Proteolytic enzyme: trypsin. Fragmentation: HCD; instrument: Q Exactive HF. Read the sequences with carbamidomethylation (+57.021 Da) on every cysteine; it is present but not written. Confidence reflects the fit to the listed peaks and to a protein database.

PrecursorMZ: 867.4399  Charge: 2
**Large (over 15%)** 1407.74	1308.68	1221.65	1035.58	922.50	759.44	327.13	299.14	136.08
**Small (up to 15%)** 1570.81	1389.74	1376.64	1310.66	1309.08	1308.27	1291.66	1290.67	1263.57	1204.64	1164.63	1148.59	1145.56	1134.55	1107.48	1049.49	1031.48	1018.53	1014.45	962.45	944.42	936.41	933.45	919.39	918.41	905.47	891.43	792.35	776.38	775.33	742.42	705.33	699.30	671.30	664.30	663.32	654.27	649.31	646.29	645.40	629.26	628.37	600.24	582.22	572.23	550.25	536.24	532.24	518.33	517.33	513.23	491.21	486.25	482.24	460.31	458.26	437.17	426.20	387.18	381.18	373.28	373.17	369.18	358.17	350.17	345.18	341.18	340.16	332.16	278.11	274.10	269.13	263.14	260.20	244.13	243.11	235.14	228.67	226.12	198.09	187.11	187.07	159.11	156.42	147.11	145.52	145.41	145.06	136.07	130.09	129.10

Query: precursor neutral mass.
It comes to 1732.865 Da, via (m/z − 1.00728) × 2.

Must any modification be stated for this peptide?
No.

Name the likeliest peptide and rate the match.
1. YYVSGEIYNQGSLIK: very high, 99%

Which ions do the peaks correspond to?
y1-H2O 129.10
y1-NH3 130.09
imm Y 136.08
int. SG 145.06
y1 147.11
int. VS-CO 159.11
int. GE 187.07
int. VS 187.11
int. VSG-H2O 226.12
int. YV-CO 235.14
int. NQ 243.11
int. VSG 244.13
y2 260.20
int. YV 263.14
int. SGE 274.10
int. YN 278.11
a2 299.14
b2 327.13
int. YVS-H2O 332.16
int. YVS 350.17
int. VSGE 373.17
y3 373.28
b3 426.20
y4 460.31
b4 513.23
y5 517.33
y6-NH3 628.37
y6 645.40
b6 699.30
y7-NH3 742.42
y7 759.44
y8-NH3 905.47
y8 922.50
y9 1035.58
y10 1164.63
y11 1221.65
y12-H2O 1290.67
y12-NH3 1291.66
y12 1308.68
y13-H2O 1389.74
y13 1407.74
y14 1570.81

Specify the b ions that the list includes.
b2, b3, b4 and b6.

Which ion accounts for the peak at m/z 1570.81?
It is y14 at m/z 1570.81: the last 14 residues (YVSGEIYNQGSLIK), charge 1+.